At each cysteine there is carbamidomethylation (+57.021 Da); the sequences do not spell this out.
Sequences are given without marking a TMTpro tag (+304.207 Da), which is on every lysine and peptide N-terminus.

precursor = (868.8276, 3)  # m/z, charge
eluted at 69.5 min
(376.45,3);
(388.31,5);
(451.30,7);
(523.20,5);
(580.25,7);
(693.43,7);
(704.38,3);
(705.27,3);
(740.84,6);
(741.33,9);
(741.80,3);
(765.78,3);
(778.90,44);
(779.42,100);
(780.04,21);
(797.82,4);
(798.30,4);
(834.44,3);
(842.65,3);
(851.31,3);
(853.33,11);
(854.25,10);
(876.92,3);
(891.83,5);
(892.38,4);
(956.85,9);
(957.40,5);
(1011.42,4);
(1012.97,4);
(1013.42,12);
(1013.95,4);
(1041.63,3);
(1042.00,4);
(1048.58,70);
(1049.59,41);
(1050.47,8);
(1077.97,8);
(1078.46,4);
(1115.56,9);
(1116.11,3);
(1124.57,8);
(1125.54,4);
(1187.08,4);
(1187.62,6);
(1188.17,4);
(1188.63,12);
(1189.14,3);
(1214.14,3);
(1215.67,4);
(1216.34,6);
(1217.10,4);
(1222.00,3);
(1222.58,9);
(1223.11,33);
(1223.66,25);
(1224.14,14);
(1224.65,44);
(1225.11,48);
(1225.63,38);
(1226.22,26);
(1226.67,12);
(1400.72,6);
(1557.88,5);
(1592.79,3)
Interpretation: AFAGSDSALKPEEIEK
How sure: 0.99
Formula: C98[13C]21H193N21[15N]6O36; Error: -0.7 ppm; Bond coverage: 9 of 15; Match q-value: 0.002; From protein: Phosphate-binding protein (KY5_3809, A0A291QBG6); Protein positions: 105-120; Residues the ladder does not order: A3-D6, S7-A8, P11-E13
Marked peaks: y(1) 451.30; y(2) 580.25; y(3) 693.43; y(6) 1048.58; y(7)^2 741.33; y(8)^2 797.82; y(14)^2 1041.63; y(15)^2 1115.56; b(2) 523.20; b(6) 853.33; b(8) 1011.42; b(9) 1124.57; b(10)^2 779.42; b(13)^2 956.85; b(14)^2 1013.42; b(15)^2 1077.97; y(6) isotope 1049.59; b(9) isotope 1125.54

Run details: The biological source of the sample is Streptomyces formicae. The protein sample was treated with trypsin for digestion. MS2 spectra: CID, acquired on Orbitrap Eclipse. Fragment tolerance: 0.5 m/z.